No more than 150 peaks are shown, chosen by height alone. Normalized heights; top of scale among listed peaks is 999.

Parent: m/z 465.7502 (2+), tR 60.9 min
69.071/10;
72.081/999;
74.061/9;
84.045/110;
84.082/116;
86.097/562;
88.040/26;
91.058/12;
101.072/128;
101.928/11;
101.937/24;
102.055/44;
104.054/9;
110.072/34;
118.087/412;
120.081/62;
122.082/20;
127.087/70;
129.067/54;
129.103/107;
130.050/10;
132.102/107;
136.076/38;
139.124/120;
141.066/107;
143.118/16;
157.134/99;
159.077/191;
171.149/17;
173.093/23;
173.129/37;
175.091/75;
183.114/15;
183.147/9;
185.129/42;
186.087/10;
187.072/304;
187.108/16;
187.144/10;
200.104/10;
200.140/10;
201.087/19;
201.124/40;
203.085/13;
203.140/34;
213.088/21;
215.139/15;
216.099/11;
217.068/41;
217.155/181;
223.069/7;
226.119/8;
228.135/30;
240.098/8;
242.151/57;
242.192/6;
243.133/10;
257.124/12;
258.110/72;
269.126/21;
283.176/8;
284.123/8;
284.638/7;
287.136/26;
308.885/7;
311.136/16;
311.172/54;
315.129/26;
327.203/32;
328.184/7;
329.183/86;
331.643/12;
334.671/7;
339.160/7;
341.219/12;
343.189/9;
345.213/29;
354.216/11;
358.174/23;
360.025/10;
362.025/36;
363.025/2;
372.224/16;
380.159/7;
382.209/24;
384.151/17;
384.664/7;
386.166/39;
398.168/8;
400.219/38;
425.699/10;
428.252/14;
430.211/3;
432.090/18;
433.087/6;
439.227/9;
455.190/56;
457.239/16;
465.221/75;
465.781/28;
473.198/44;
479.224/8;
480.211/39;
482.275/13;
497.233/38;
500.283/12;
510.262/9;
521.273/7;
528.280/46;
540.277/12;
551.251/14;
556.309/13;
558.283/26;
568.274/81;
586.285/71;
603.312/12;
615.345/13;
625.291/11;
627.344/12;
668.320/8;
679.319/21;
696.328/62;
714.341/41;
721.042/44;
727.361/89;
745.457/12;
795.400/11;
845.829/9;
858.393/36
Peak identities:
ion	m/z
Imm-V	72.081
Imm-E-H2O	84.045
Imm-L/I	86.097
Imm-Q	101.072
Imm-E	102.055
y1	118.087
internal AG	129.067
a2	159.077
internal EA-CO	173.093
internal SL-CO	173.129
internal SL-H2O	183.114
b2	187.072
internal AGA	200.104
internal QV-CO	200.140
internal EA	201.087
internal SL	201.124
internal GAS	216.099
y2	217.155
internal QV	228.135
b3-H2O	240.098
internal LQ	242.151
b3	258.110
a4	287.136
internal SLQ-H2O	311.172
b4	315.129
y3-H2O	327.203
y3-NH3	328.184
internal SLQ	329.183
internal LQV	341.219
y3	345.213
a5	358.174
b5	386.166
internal ASLQ	400.219
internal SLQV	428.252
b6-H2O	455.190
prec-NH3^2	457.239
b6	473.198
b7-H2O	568.274
b7	586.285
b8-H2O	696.328
b8	714.341
b9-H2O	795.400
Peptide: GEAGASLQVV, 99%
PTMs: none | Elemental formula: C39H67N11O15 | Mass error: +4.3 ppm | Cleavages seen: 8 of 9 | Protein: Rhophilin-1 (RHPN1, Q8TCX5) | Location: 579-588 | Taxon: Homo sapiens | Measured neutral mass: 929.486 Da | Order taken from the database: G1-E2

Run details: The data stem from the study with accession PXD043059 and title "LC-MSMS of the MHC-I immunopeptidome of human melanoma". The sample originates from Homo sapiens. The sample: extract: MHC class I immunoprecipitated peptides. Take into account that no protease digestion was applied to these peptides. The spectra were recorded on orbitrap.